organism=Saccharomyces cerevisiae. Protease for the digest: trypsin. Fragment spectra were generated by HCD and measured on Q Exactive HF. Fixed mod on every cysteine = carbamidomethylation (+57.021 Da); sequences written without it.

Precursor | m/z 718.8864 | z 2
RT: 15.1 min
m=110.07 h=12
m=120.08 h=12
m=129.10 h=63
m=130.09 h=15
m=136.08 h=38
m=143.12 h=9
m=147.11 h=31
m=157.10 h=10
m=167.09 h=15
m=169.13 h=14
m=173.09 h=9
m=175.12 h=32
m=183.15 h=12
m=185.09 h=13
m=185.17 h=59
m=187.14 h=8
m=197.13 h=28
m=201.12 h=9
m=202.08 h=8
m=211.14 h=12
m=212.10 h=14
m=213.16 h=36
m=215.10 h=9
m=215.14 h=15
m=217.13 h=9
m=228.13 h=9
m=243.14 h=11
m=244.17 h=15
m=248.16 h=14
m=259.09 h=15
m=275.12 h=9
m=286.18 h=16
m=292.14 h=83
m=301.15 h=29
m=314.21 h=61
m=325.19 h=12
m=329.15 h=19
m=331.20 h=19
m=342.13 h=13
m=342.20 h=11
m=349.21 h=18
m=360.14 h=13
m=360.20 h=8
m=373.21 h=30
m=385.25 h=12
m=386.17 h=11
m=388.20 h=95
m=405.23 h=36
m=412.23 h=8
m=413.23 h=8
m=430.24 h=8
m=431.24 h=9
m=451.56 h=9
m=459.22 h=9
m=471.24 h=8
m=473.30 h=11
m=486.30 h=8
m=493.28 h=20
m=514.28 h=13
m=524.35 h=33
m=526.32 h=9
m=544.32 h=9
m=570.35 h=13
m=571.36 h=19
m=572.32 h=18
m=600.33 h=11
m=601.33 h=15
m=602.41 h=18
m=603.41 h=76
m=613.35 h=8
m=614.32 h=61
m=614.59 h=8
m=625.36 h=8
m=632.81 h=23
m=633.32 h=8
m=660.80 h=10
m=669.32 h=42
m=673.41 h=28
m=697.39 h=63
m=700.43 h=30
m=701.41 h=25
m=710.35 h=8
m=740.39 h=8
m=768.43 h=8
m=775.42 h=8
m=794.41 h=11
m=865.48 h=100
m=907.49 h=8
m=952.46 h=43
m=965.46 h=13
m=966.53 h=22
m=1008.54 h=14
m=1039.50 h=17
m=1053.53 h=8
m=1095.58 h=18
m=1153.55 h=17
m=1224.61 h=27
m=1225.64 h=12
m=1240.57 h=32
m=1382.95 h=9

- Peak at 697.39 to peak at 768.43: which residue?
  Spacing 71.04 -> alanine (A), residue mass 71.04.

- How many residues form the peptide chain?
  Length: 13 residues.

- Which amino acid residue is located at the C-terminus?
  Residue: lysine (K).

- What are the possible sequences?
  VIEETPAPNLPEK (confidence 99%)

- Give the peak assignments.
  * 147.11 = y1
* 373.21 = y3
* 600.33 = y5
* 697.39 = y6
* 768.43 = y7
* 865.48 = y8
* 966.53 = y9
* 1095.58 = y10
* 1224.61 = y11
* 213.16 = b2
* 342.20 = b3
* 471.24 = b4
* 740.39 = b7
* 129.10 = y1-H2O
* 130.09 = y1-NH3
* 185.17 = a2
* 314.21 = a3
* 325.19 = PNL internal
* 342.13 = EET-H2O internal
* 360.14 = EET internal
* 493.28 = PAPNL internal

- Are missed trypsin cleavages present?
  It has none.